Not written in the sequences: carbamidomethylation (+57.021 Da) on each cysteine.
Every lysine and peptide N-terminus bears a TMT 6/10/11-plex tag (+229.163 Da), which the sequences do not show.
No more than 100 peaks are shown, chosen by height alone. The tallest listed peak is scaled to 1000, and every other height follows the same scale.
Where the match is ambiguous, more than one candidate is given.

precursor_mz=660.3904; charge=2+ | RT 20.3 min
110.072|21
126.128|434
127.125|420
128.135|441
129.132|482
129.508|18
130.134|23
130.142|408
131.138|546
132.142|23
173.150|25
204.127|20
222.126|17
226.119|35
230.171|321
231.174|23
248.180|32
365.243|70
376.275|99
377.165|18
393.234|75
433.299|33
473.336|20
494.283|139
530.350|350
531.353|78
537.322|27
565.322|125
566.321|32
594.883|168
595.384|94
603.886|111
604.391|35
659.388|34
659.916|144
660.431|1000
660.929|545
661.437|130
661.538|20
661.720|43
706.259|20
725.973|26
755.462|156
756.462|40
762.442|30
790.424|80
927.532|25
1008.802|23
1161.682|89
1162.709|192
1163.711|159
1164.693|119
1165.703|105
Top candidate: YTAPQPGK
ID confidence: 99%
Other possibilities: none found
Modifications: only the fixed ones
Theoretical neutral mass: 1318.7651 Da
Backbone bonds with an ion: 6 of 7
Source protein: Filamin-A (FLNA, P21333)
Organism: Homo sapiens
Observed mass: 1318.766 Da
Order not fixed by the main ion series: P4-Q5
Interpreted peaks:
ion	m/z
y1+	376.275
y2+	433.299
y3+	530.350
y5+	755.462
y7+	927.532
b1+	393.234
b2+	494.283
b3+	565.322
b5+	790.424
a1+	365.243
a3+	537.322
int. PQ	226.119
tag ion	230.171
reporter ion	126.128
reporter ion	127.125
reporter ion	128.135
reporter ion	129.132
reporter ion	130.134
reporter ion	130.142
reporter ion	131.138
reporter ion M+1	132.142
tag ion M+1	231.174
y3+ M+1	531.353
b3+ M+1	566.321
y5+ M+1	756.462

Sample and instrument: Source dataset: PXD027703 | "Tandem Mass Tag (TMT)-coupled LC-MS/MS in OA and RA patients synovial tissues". Organism: Homo sapiens. Sample conditions: run type: fraction series; material: synovial tissue; mixed groups: rheumatoid arthritis pools and osteoarthritis pools; extract: high pH reversed-phase peptide fraction. Proteolysis: trypsin. Tandem mass spectra were obtained on Q Exactive by means of HCD fragmentation.